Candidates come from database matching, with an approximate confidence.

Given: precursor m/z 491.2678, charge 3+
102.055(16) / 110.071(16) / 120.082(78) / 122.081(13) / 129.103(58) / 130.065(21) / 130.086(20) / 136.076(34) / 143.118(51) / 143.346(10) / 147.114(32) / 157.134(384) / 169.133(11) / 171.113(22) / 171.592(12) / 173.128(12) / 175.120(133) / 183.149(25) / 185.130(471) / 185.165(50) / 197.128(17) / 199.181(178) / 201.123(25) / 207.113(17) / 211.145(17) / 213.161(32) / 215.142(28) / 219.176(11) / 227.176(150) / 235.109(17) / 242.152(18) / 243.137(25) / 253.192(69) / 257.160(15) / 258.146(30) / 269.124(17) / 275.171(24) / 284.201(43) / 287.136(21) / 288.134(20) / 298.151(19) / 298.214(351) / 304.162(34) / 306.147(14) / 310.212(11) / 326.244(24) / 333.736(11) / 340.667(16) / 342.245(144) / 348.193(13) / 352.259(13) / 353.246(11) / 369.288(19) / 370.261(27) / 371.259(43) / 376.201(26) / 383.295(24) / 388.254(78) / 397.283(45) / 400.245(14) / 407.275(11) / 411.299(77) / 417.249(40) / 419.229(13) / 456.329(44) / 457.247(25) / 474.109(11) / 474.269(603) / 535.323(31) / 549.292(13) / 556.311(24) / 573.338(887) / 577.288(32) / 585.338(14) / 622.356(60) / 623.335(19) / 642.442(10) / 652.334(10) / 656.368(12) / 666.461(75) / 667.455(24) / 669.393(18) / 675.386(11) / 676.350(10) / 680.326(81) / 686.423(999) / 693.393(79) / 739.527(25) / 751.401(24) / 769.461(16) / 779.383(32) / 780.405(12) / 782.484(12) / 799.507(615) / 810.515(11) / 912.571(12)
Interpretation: MK(+14.02)YWGVASFLQK
Certainty: 35%
Measured neutral mass: 1470.782 Da
Interpreted peaks: 120.082: immonium F, 129.103: y1-H2O, 130.086: y1-NH3, 136.076: immonium Y, 147.114: y1, 257.160: y2-H2O, 258.146: y2-NH3, 275.171: y2, 340.667: b5++, 388.254: y3, 535.323: y4, 622.356: y5, 675.386: y6-H2O, 680.326: b5, 693.393: y6, 751.401: a6, 779.383: b6

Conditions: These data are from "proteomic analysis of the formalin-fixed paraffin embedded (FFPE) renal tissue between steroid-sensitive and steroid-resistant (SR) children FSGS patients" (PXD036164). The sample under study is from Homo sapiens. Conditions of this sample: material: kidney biopsy, formalin-fixed paraffin-embedded; clinical group: focal segmental glomerulosclerosis (children). Proteins were proteolysed with trypsin. Run on Q Exactive HF, fragmented with HCD.